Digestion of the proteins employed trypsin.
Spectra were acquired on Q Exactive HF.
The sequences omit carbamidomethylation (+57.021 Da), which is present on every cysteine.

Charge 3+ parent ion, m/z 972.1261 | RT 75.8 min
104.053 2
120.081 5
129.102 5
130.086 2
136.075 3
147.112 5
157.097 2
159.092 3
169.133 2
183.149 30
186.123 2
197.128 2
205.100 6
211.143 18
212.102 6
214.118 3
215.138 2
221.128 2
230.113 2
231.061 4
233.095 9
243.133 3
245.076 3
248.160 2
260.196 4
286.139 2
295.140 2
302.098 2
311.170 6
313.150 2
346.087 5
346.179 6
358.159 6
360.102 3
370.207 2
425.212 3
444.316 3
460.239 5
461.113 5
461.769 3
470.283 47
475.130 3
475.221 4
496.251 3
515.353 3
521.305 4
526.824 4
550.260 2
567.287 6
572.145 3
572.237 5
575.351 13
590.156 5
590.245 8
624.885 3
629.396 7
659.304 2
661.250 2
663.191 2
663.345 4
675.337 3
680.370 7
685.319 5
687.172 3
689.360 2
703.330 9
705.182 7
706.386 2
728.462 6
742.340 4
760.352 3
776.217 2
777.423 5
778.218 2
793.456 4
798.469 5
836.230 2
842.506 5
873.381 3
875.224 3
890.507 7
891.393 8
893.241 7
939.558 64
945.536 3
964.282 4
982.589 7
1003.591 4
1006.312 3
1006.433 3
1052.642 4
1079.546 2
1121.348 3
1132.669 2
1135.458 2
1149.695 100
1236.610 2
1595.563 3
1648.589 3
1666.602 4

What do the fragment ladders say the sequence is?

For precursor m/z 972.1261 and charge 3+: neutral mass 2913.356 Da.

y series | from C-terminus | start H2O + H+ (19.018):
y1 147.112: +128.094 = K
y2 260.196: +113.084 = L/I
y4 444.316: +184.120 = a gap consistent with A + L/I
y5 515.353: +71.037 = A
y6 629.396: +114.043 = N
y7 728.462: +99.066 = V
y8 842.506: +114.044 = N
y9 939.558: +97.052 = P
y10 1052.642: +113.084 = L/I
y11 1149.695: +97.053 = P
End of the y ladder to MH+: 1764.67 = a gap that this step does not resolve

b-ion ladder, read starting at the N-terminus, from a single proton (1.007):
b2 233.095: +232.088 = a gap consistent with M + T
b3 346.179: +113.084 = L/I
b4 475.221: +129.042 = E
b5 590.245: +115.024 = D
b6 703.330: +113.085 = L/I
b7 760.352: +57.022 = G
b8 891.393: +131.041 = M
b10 1135.458: +244.065 = a gap consistent with D + E
b? 1595.563: +460.105 = a gap that this step does not resolve
b? 1666.602: +71.039 = A

Between the cleavages of b 1666.602 and y 1149.695, by the precursor mass: 99.07 = V

The steps fix (232.088 Da)LEDLGM(244.065 Da)(460.105 Da)AVPLPNVNA(184.120 Da)LK, where a mass stands for residues that they leave open. Read L as L or I.

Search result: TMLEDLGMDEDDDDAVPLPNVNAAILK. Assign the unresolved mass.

232.088 Da is TM, whose residues add up to 232.088.
244.065 Da is DE, whose residues add up to 244.070.
460.105 Da is DDDD, whose residues add up to 460.108.
184.120 Da is AI, whose residues add up to 184.121.
Peptide mass: 2913.362 Da (calculated).

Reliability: very strong, 99%
Fragment ions: y(11) = 1149.695, y(9) = 939.558, y(9)(2+) = 470.283, internal-PL-CO = 183.149, internal-PL = 211.143, y(11)(2+) = 575.351, b(2) = 233.095, b(6) = 703.330, b(5) = 590.245, b(8) = 891.393, y(6) = 629.396, internal-PNVNAA = 567.287, internal-PN = 212.102, b(3) = 346.179, y(7) = 728.462, a(2) = 205.100, internal-LED = 358.159, internal-PNV = 311.170, internal-DDDD = 461.113, b(5)-H2O = 572.237, y(1) = 147.112, internal-DDD = 346.087, y(8) = 842.506, y(1)-H2O = 129.102, b(6)-H2O = 685.319, y(2) = 260.196, b(4) = 475.221, b(7)-H2O = 742.340, y(10) = 1052.642, b(15) = 1666.602, internal-PLPNV = 521.305, internal-DD = 231.061, y(10)(2+) = 526.824, internal-ED = 245.076, b(14) = 1595.563, b(7) = 760.352, internal-LE = 243.133, internal-DED = 360.102, internal-PNVNA = 496.251, internal-DEDD = 475.130, internal-NV = 214.118, y(4) = 444.316, a(6) = 675.337, internal-PNVN = 425.212, b(8)-H2O = 873.381, y(5) = 515.353, b(15)-H2O = 1648.589, y(12)(2+) = 624.885, y(9)-NH3(2+) = 461.769, internal-NV-CO = 186.123, y(11)-NH3 = 1132.669, internal-VP = 197.128, internal-NAAI = 370.207, internal-LE-CO = 215.138, internal-DDA = 302.098, b(10) = 1135.458, internal-DLG = 286.139, internal-VP-CO = 169.133, imm M = 104.053, y(1)-NH3 = 130.086